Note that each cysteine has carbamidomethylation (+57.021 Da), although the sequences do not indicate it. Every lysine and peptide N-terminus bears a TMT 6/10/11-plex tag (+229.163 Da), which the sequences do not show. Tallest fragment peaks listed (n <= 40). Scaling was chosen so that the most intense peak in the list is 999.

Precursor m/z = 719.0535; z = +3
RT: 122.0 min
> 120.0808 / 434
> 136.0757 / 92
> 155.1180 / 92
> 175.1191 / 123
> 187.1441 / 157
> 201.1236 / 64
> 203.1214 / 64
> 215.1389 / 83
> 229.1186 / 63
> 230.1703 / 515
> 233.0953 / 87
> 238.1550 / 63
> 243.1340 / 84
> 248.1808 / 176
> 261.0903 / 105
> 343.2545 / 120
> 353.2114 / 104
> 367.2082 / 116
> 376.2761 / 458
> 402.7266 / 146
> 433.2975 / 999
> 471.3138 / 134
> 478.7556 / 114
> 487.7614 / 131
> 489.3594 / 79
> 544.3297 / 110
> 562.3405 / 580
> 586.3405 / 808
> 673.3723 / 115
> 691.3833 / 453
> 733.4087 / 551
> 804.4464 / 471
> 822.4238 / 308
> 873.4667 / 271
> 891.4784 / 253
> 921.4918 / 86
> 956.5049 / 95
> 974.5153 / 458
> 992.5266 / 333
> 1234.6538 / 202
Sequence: LQDFASTIEVMEEGK
How sure: near certain
Other possibilities: nothing close
Modifications: only the fixed ones; Calculated mass: 2154.1284 Da; Precursor error: +4.8 ppm; Explained intensity: 86%; Cleavages seen: 13 of 14; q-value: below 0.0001; Species: Mus musculus; Precursor neutral mass: 2154.139 Da
Interpreted peaks:
> 120.0808 / 434 "imm F"
> 136.0757 / 92 "?"
> 155.1180 / 92 "?"
> 175.1191 / 123 "?"
> 187.1441 / 157 "int TI-CO"
> 201.1236 / 64 "int EV-CO"
> 203.1214 / 64 "?"
> 215.1389 / 83 "int TI"
> 229.1186 / 63 "int EV"
> 230.1703 / 515 "cleaved tag"
> 233.0953 / 87 "int ME-CO"
> 238.1550 / 63 "?"
> 243.1340 / 84 "int IE"
> 248.1808 / 176 "?"
> 261.0903 / 105 "int ME"
> 343.2545 / 120 "b1"
> 353.2114 / 104 "?"
> 367.2082 / 116 "?"
> 376.2761 / 458 "y1"
> 402.7266 / 146 "?"
> 433.2975 / 999 "y2"
> 471.3138 / 134 "b2"
> 478.7556 / 114 "?"
> 487.7614 / 131 "?"
> 489.3594 / 79 "?"
> 544.3297 / 110 "y3-H2O"
> 562.3405 / 580 "y3"
> 586.3405 / 808 "b3"
> 673.3723 / 115 "y4-H2O"
> 691.3833 / 453 "y4"
> 733.4087 / 551 "b4"
> 804.4464 / 471 "b5"
> 822.4238 / 308 "y5"
> 873.4667 / 271 "b6-H2O"
> 891.4784 / 253 "b6"
> 921.4918 / 86 "y6"
> 956.5049 / 95 "?"
> 974.5153 / 458 "b7-H2O"
> 992.5266 / 333 "b7"
> 1234.6538 / 202 "b9"

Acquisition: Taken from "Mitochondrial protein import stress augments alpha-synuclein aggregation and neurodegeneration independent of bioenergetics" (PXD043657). Material from Mus musculus was analysed. Peptides were generated by digestion with trypsin. MS used: Orbitrap Fusion Lumos.